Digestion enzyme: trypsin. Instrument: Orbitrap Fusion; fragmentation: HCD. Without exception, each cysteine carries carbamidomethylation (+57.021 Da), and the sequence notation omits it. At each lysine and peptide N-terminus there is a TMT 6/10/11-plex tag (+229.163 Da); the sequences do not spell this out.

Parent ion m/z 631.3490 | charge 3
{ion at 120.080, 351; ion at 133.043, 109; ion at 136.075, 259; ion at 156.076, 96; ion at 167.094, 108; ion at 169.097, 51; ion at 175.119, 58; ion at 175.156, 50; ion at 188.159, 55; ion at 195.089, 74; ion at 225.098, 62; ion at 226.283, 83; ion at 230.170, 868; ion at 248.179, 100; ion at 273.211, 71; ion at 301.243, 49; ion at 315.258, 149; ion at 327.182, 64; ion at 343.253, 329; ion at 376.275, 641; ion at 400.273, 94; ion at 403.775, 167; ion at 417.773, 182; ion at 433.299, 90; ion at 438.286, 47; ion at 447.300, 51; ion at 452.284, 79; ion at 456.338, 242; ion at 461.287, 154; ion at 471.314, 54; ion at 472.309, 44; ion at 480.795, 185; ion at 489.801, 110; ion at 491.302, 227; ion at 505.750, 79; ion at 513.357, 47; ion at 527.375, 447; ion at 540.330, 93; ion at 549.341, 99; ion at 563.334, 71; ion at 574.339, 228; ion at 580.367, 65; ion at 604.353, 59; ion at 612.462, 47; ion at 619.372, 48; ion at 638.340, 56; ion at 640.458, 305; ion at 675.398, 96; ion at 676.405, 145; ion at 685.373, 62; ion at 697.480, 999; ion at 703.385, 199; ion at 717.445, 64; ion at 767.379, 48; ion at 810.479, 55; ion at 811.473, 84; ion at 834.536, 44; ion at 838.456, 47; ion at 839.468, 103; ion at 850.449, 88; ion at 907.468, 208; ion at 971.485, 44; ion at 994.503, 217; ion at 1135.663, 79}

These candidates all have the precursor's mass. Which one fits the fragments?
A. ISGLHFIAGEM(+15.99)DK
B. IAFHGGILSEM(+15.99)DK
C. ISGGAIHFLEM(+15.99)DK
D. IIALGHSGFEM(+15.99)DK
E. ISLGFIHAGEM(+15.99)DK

Pick D, IIALGHSGFEM(+15.99)DK. Matches among the b and y ions: 7 for A, 6 for B, 7 for C, 14 for D and 6 for E.

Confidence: 99%
Fragment annotation:
120.08  immonium F
167.09  internal GH-CO
195.09  internal GH
225.10  internal HS
230.17  intact tag
315.26  a1
343.25  b1
376.28  y1
417.77  b6++
452.28  b7-H2O++
456.34  b2
461.29  b7++
480.80  b8-H2O++
489.80  b8++
491.30  y2
527.38  b3
563.33  b9++
574.34  y3-CH4SO
612.46  a4
638.34  y3
640.46  b4
697.48  b5
703.39  y4-CH4SO
767.38  y4
834.54  b6
850.45  y5-CH4SO
907.47  y6-CH4SO
994.50  y7-CH4SO